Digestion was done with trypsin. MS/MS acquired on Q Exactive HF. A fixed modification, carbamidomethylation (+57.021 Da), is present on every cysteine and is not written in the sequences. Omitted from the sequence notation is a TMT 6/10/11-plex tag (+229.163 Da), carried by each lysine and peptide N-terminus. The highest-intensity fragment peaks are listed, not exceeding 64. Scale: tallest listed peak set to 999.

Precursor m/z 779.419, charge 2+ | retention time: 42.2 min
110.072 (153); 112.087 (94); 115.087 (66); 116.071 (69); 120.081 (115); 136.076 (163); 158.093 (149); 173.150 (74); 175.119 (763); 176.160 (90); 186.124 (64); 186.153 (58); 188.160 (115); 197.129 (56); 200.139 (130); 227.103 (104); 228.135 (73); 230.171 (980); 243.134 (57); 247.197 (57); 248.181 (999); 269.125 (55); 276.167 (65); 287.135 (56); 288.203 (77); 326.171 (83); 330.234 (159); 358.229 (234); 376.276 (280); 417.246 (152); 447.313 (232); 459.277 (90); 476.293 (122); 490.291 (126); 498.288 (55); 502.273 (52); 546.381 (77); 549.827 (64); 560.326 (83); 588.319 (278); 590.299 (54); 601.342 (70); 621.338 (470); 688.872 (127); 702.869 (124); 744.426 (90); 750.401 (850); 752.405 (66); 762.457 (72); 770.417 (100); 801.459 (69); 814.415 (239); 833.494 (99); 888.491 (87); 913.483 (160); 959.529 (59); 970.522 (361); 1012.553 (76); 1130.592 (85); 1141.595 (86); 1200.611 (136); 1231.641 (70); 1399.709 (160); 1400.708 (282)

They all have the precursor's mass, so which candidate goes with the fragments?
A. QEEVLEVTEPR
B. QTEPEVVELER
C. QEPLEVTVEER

QTEPEVVELER, choice B.

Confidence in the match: 99%
Explained peaks: 112.087 (immonium R-NH3) | 158.093 (y(1)-NH3) | 175.119 (y(1)) | 230.171 (tag ion) | 287.135 (y(2)-NH3) | 326.171 (internal-PEV) | 330.234 (a(1)) | 358.229 (b(1)) | 417.246 (y(3)) | 459.277 (b(2)) | 560.326 (a(3)) | 588.319 (b(3)) | 744.426 (y(6)) | 770.417 (precursor-H2O²⁺) | 814.415 (b(5)) | 913.483 (b(6)) | 970.522 (y(8)) | 1012.553 (b(7)) | 1141.595 (b(8)) | 1200.611 (y(10))